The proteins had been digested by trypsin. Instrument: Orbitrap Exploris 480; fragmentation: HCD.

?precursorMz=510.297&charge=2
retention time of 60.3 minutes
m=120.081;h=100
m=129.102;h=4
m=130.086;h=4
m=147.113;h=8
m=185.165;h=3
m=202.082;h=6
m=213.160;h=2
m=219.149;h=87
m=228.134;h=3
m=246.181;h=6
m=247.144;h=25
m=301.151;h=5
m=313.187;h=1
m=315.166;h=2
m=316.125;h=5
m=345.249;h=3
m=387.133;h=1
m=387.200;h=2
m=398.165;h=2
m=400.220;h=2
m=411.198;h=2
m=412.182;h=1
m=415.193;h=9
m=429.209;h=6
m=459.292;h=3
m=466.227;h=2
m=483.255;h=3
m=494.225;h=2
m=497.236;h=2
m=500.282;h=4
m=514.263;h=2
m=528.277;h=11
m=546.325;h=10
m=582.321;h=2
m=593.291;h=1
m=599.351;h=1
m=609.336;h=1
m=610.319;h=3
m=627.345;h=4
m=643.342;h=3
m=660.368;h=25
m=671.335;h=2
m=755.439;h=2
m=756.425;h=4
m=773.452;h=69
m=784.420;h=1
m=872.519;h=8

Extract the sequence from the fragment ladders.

Precursor (2+) at m/z 510.297: neutral mass 1018.579 Da.

y ladder, read from the C-terminal end, beginning with water plus a proton (19.018):
y1 147.113: +128.095 = K
y2 246.181: +99.068 = V
y3 345.249: +99.068 = V
y4 459.292: +114.043 = N
y5 546.325: +87.033 = S
y6 660.368: +114.043 = N
y7 773.452: +113.084 = L/I
y8 872.519: +99.067 = V
Interval from the last y ion to the full peptide (MH+): 147.07 = F

The peptide that matches is FVLNSNVVK, with a calculated mass of 1018.581 Da. The masses do not tell L from I, so that choice is not read from the ladders.

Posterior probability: 99%
Matched peaks: y1 147.113, y2 246.181, y3 345.249, y4 459.292, y5 546.325, y6 660.368, y7 773.452, y8 872.519, b2 247.144, y1-H2O 129.102, y1-NH3 130.086, y6-NH3 643.342, y7-H2O 755.439, y7-NH3 756.425, a2 219.149, int(VL-CO) 185.165, int(NS) 202.082, int(VL) 213.160, int(LN) 228.134, int(SNV) 301.151, int(NVV) 313.187, int(LNS) 315.166, int(NSN) 316.125, int(SNVV) 400.220, int(NSNV) 415.193, int(LNSN) 429.209, Imm-F 120.081